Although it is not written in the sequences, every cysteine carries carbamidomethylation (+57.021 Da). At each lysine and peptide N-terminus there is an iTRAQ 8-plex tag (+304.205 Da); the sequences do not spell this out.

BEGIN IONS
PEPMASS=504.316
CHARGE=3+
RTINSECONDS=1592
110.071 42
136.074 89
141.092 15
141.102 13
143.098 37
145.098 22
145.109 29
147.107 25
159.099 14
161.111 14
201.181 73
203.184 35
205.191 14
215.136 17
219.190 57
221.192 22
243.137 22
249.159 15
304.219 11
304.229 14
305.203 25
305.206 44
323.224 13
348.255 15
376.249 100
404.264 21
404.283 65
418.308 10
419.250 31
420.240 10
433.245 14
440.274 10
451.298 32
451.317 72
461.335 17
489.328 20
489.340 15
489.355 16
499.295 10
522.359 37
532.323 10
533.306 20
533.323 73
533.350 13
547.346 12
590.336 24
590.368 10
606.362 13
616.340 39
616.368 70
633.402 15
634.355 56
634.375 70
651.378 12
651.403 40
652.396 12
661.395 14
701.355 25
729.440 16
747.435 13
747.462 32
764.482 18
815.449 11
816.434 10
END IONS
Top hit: VETILEAK
Match probability: 0.99
Molecular formula: C54[13C]14H119N15[15N]2O20 | Share of listed intensity explained: 28% | Cleavages seen: 7 of 7 | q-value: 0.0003
Fragment annotation: 404.283 (b1) | 451.317 (y1) | 522.359 (y2) | 533.323 (b2) | 616.368 (b3-H2O) | 633.402 (y3-H2O) | 634.375 (b3) | 651.403 (y3) | 729.440 (b4-H2O) | 747.462 (b4) | 764.482 (y4)

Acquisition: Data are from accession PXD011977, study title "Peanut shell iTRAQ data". The sample derives from Arachis hypogaea. Recorded for this sample: run type: fraction series; material: shell; extract: high-pH reversed-phase peptide fraction; itraq channels: mixed treatment conditions. Peptides were generated by digestion with trypsin. Mass spectrometer: TripleTOF 5600.